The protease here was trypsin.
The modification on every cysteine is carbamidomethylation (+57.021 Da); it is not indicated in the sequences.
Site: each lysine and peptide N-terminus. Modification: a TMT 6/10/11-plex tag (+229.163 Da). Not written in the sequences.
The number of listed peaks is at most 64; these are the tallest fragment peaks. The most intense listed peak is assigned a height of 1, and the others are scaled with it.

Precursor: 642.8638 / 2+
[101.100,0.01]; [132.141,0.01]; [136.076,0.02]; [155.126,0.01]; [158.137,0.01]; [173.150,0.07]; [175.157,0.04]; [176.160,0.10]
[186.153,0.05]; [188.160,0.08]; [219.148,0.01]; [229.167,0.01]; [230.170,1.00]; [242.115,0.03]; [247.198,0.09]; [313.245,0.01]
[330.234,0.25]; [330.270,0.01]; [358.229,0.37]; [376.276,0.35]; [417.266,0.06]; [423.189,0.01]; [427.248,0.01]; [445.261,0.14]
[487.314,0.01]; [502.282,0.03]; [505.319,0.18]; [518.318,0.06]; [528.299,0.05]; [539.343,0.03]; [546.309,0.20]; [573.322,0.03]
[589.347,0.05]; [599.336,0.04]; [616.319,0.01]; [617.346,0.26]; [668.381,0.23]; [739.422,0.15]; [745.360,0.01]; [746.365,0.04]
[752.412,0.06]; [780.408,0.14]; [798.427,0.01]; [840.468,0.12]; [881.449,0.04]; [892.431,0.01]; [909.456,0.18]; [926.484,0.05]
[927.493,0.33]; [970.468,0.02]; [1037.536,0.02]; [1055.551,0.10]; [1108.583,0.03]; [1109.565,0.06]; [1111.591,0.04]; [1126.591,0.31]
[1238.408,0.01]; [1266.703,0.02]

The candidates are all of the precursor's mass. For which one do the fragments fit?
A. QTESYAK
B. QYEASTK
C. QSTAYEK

Result: C, QSTAYEK. Match counts for b and y ions: 4 for A, 4 for B and 12 for C.

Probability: 0.99
Peak identities: 136.08: immonium Y, 230.17: tag ion, 330.23: a1, 358.23: b1, 376.28: y1, 417.27: a2, 423.19: int. STAY, 427.25: b2-18, 445.26: b2, 505.32: y2, 518.32: a3, 528.30: b3-18, 546.31: b3, 589.35: a4, 599.34: b4-18, 617.35: b4, 668.38: y3, 739.42: y4, 752.41: a5, 780.41: b5, 840.47: y5, 892.43: b6-17, 909.46: b6, 927.49: y6